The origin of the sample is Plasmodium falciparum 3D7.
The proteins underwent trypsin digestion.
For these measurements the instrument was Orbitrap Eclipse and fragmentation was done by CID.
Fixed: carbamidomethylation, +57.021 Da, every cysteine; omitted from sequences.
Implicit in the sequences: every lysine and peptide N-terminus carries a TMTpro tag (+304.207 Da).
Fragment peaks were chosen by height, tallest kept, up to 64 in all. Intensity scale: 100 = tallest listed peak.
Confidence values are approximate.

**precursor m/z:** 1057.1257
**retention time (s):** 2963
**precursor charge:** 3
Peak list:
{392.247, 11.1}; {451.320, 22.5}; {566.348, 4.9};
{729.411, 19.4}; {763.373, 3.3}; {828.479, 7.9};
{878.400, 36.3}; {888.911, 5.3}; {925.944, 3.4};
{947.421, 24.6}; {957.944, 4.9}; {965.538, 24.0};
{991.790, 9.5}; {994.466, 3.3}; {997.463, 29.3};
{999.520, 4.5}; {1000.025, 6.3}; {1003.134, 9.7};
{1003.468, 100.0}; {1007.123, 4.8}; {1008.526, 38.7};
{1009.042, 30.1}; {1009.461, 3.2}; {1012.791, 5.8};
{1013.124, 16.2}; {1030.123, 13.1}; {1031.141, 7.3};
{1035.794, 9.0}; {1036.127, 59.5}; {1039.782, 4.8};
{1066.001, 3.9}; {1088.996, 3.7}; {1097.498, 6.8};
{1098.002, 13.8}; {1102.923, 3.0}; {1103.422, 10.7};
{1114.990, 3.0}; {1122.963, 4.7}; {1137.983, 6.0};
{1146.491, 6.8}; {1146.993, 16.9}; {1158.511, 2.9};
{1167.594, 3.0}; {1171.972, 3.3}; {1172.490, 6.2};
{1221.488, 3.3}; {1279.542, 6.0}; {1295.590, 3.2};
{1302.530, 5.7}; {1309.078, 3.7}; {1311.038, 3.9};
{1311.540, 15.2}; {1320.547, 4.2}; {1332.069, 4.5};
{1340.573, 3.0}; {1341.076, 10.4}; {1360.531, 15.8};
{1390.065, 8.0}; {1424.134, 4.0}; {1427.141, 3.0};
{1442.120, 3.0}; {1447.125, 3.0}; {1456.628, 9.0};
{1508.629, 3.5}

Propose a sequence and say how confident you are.
1. SPCNDS[Phospho]PNHSFNNM[Oxidation]SDHVYDK: fairly confident, 95%

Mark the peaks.
392.247 = b(1), 451.320 = y(1), 566.348 = y(2), 729.411 = y(3), 763.373 = b(4), 828.479 = y(4), 878.400 = b(5), 888.911 = y(12)^2, 947.421 = b(6)-98, 965.538 = y(5), 1035.794 = prec-64^3, 1097.498 = y(16)-98^2, 1098.002 = y(16)-98^2 isotope, 1102.923 = b(16)^2, 1137.983 = y(16)-17^2, 1146.491 = y(16)^2, 1146.993 = y(16)^2 isotope, 1158.511 = b(8)-98, 1167.594 = y(7), 1311.038 = b(20)-98^2, 1340.573 = y(20)-98^2

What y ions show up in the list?
y1, y2, y3, y4, y5, y7, y12 and y16.